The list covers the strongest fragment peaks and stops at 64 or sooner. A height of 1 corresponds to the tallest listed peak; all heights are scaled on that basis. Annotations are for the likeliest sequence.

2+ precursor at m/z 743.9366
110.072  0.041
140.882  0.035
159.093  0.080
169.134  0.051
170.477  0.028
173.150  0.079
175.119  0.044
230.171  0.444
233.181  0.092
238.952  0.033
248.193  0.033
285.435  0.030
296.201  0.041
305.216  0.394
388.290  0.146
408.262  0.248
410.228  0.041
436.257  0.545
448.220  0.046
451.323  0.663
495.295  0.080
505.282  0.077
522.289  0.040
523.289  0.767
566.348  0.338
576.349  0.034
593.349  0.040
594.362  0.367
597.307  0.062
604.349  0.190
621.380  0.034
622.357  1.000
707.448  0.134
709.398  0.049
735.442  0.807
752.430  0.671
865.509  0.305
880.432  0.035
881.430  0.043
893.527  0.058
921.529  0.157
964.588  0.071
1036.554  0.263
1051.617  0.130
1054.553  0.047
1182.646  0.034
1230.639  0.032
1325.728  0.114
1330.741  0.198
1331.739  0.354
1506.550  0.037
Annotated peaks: 159.09 -> Imm-W | 305.22 -> whole tag | 408.26 -> a1 | 436.26 -> b1 | 451.32 -> y1 | 495.30 -> a2 | 505.28 -> b2-H2O | 523.29 -> b2 | 566.35 -> y2 | 594.36 -> a3 | 604.35 -> b3-H2O | 622.36 -> b3 | 707.45 -> a4 | 735.44 -> b4 | 752.43 -> y3 | 865.51 -> y4 | 893.53 -> a5 | 921.53 -> b5 | 964.59 -> y5 | 1036.55 -> b6 | 1051.62 -> y6
Suggested sequence: (tmtpro)-MSVIWDK(tmtpro) (confidence 99%)
Formula: C56[13C]14H113N11[15N]4O17S | Precursor mass error: +5.1 ppm | Matched intensity: 76% | Backbone bonds with an ion: 6 of 6 | Order taken from the database: none

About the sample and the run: In terms of species, the sample is from Mus musculus. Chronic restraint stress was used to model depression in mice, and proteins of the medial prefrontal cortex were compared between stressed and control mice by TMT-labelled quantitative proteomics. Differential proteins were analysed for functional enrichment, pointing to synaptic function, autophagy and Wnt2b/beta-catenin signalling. Sample conditions: material: medial prefrontal cortex. The digesting enzyme was trypsin. What were the spectra measured on? Orbitrap Fusion Lumos.